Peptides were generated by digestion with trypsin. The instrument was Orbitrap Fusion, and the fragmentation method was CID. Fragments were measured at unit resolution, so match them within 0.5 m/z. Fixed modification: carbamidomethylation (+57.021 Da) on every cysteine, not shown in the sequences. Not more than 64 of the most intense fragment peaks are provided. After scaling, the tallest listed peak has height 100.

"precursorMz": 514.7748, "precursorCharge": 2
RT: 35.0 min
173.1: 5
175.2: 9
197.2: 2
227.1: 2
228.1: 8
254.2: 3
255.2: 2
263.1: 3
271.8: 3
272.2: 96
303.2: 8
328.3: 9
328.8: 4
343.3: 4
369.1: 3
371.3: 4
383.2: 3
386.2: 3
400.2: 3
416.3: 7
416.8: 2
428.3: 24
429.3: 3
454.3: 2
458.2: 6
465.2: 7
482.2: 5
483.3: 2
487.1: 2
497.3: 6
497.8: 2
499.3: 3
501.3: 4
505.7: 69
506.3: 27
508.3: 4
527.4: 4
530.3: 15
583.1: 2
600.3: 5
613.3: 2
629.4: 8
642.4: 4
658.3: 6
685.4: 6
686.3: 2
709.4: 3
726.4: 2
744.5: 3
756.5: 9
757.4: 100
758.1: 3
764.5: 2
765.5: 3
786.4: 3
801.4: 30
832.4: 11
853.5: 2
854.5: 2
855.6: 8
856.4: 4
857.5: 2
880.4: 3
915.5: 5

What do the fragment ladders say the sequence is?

In neutral form, the 2+ precursor at m/z 514.7748 has a mass of 1027.535 Da.

y series | from C-terminus | start H2O + H+ (19.018):
y1 175.2: +156.2 = R
y2 303.2: +128.0 = K/Q
y3 416.3: +113.1 = L/I
y4 530.3: +114.0 = N
y5 629.4: +99.1 = V
y6 744.5: +115.1 = D
y7 801.4: +56.9 = G
y8 915.5: +114.1 = N
Gap from the last y ion to MH+: 113.0 = L/I

Series: b; read from: N-terminus; start: a proton (1.007):
b2 228.1: +227.1 = maybe A + R, or K/Q + V, or L/I + N; order not shown
b4 400.2: +172.1 = maybe A + T, or D + G; order not shown
b5 499.3: +99.1 = V
b6 613.3: +114.0 = N
b8 854.5: +241.2 = maybe K/Q + L/I; order not shown
(MH+ - H2O) less the final b ion: 156.0 = R

The peptide assignment is INGDVNIQR, for which the calculated mass is 1027.541 Da. The masses do not tell L from I or K from Q, so that choice is not read from the ladders.

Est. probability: 0.99
Labelled peaks: y1 = 175.2; y2 = 303.2; y3 = 416.3; y4 = 530.3; y5 = 629.4; y6 = 744.5; y7 = 801.4; y8 = 915.5; y8^2 = 458.2; b2 = 228.1; b4 = 400.2; b5 = 499.3; b6 = 613.3; b8 = 854.5; b4-17 = 383.2; b5-17 = 482.2; b7-17 = 709.4; precursor-18^2 = 505.7; b5-17 iso1 = 483.3